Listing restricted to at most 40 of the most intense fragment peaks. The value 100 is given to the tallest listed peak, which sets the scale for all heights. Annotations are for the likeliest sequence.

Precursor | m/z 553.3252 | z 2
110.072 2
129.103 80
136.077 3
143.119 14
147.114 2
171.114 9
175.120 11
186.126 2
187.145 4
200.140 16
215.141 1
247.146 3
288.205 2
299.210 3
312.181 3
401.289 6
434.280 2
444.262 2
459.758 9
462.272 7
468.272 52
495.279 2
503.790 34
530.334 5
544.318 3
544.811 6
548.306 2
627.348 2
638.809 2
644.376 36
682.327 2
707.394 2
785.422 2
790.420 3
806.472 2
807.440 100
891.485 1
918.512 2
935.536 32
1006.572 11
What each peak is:
y1+ +R 175.120
y2+ +L 288.205
y3+ +L 401.289
y4+ +E 530.334
y5+ +N 644.376
y6+ +Y 807.440
y7+ +K 935.536
y7++ 468.272
y8+ +A 1006.572
y8++ 503.790
b2+ +VA 171.114
b3+ +K 299.210
b4+ +Y 462.272
y5-NH3+ 627.348
y6-NH3+ 790.420
y7-NH3+ 918.512
y7-NH3++ 459.758
y8-NH3++ 495.279
b4-H2O+ 444.262
a2+ 143.119
a4+ 434.280
precursor-H2O++ 544.318
precursor-NH3++ 544.811
internal AK 200.140
immonium Y 136.077
Best candidate: VAKYNELLR
Estimated confidence: 99%
Mods: none
Chemical formula: C50H84N14O14
Monoisotopic mass: 1104.6291 Da
Explained intensity: 77%
Cleavages seen: 8 of 8
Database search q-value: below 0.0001
Protein match: Enolase (eno, A0A8S0W6A8)
Position in protein: 398-406
Protein's organism: Acididesulfobacillus acetoxydans
Observed mass: 1104.636 Da
Residues whose order the peaks leave open: none

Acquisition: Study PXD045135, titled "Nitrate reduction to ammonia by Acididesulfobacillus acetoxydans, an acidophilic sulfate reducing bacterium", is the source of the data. Species sampled: Acididesulfobacillus acetoxydans. Sample conditions: strain: DSM 29876; material: cells; medium: anoxic basal medium with glycerol and yeast extract; time: mid-exponential phase; treatment: sulfate as electron acceptor (20 mM sulfate). The proteins had been digested by trypsin. Tandem mass spectra were obtained on Orbitrap Exploris 480 by means of HCD fragmentation.